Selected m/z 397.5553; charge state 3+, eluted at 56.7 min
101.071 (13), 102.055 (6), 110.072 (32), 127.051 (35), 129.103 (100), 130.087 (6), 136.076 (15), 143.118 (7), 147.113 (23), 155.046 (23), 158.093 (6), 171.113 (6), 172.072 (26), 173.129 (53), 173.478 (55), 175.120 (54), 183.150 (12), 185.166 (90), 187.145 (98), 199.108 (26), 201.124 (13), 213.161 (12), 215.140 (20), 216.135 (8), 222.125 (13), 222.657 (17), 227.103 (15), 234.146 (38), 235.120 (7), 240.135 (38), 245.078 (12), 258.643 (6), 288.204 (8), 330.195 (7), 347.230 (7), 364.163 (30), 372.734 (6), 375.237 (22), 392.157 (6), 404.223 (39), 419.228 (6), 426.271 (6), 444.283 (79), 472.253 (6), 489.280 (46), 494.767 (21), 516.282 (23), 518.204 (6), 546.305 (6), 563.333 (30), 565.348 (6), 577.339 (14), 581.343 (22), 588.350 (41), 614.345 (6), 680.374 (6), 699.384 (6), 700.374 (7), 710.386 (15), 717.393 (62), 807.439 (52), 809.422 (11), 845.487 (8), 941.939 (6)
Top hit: VIGNPEHPLSK
Estimated confidence: confident, 99%
PTMs: none
Chemical formula: C53H87N15O16
Explained intensity: 40%
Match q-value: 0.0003
Protein match: Menaquinone reductase, molybdopterin-binding-like subunit (qrcB, Q72E84)
Taxon: Nitratidesulfovibrio vulgaris
Annotated peaks: 102.055 Imm-E | 110.072 Imm-H | 129.103 y1-H2O | 130.087 y1-NH3 | 147.113 y1 | 185.166 a2 | 213.161 b2 | 216.135 y2-H2O | 234.146 y2 | 347.230 y3 | 364.163 int PEH | 404.223 y7++ | 426.271 y4-H2O | 444.283 y4 | 563.333 y5-H2O | 581.343 y5 | 710.386 y6 | 807.439 y7

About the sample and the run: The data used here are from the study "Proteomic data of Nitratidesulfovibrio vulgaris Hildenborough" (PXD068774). Sample species: Nitratidesulfovibrio vulgaris str. Hildenborough. Sample conditions: strain: Hildenborough DSM 644; material: whole cell pellet; treatment: no sulfamethoxazole; dose: 0 µM; medium: hydrogen, acetate, sulfate; time: day 31, late stationary phase; extract: tryptic digest of crude extract. Peptides were generated by digestion with trypsin. Instrument: Orbitrap Fusion (fragmentation by HCD).